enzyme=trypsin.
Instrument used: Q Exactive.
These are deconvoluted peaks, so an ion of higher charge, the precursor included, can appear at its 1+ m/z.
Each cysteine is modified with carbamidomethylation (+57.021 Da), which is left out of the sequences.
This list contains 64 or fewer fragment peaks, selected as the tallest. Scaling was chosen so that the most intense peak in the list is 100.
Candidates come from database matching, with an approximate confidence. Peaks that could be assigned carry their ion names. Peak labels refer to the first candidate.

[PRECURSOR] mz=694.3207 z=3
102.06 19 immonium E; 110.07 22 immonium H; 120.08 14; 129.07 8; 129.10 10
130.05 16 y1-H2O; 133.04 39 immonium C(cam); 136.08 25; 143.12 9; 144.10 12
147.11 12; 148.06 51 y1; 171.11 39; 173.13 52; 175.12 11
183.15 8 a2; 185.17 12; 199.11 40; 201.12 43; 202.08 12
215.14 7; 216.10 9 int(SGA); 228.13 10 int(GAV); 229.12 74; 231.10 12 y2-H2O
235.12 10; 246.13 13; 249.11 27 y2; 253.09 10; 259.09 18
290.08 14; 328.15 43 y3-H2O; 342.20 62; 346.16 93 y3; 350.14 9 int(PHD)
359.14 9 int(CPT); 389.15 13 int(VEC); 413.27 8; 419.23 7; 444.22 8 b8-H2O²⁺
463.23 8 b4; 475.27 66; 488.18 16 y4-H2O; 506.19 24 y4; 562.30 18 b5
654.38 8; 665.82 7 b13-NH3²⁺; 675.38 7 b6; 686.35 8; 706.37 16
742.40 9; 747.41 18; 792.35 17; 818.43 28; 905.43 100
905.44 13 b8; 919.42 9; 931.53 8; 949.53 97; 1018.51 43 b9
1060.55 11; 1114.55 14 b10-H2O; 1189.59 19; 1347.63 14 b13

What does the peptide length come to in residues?
A total of 19 residues.

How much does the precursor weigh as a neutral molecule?
Result 2079.940 Da; calc: (m/z − 1.00728) × 3.

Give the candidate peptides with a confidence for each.
* LPHDVIDDINSGAVECPTE [99%]

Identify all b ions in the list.
b4, b5, b6, b8, b9 and b13.

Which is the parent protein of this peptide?
Large ribosomal subunit protein uL11 (rpl12, Q7ZUG1), residues 147 to 165.

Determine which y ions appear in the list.
y1, y2, y3 and y4.